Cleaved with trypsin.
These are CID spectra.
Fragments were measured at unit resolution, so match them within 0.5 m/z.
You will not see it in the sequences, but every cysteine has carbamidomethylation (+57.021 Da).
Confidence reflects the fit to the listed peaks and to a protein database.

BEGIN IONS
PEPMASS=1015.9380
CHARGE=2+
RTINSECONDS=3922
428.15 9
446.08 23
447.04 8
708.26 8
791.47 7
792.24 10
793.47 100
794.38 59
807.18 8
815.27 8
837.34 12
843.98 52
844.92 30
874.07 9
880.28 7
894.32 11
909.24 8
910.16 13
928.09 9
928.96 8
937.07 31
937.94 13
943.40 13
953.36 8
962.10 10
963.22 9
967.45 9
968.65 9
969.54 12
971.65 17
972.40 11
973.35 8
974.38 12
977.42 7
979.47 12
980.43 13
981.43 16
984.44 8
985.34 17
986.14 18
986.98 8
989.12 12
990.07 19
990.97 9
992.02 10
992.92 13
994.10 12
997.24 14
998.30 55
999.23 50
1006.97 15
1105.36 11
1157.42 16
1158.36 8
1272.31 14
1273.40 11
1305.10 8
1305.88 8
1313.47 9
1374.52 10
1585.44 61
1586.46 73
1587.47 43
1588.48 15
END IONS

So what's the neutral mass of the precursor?
2029.861 Da = 2 × (m/z − 1.00728).

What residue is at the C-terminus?
Lysine, K.

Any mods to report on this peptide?
No, there is none to report.

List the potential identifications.
ASWTPDTDCCEWYLVK
Est. probability: 99%
Alternative assignments: none found

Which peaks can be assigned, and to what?
708.26 y5 | 837.34 y6 | 997.24 y7 | 1157.42 y8 | 1272.31 y9 | 1585.44 y12 | 793.47 y12 2+ | 843.98 y13 2+ | 937.07 y14 2+ | 980.43 y15 2+ | 446.08 b4 | 874.07 b8 | 428.15 b4-H2O | 1305.10 b11-H2O | 1006.97 prec-H2O 2+ | 447.04 b4 iso1 | 1158.36 y8 iso1 | 1273.40 y9 iso1 | 1586.46 y12 iso1

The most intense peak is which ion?
The annotation at m/z 793.47 is y12 2+, which stands for the last 12 residues (PDTDCCEWYLVK), charge 2+.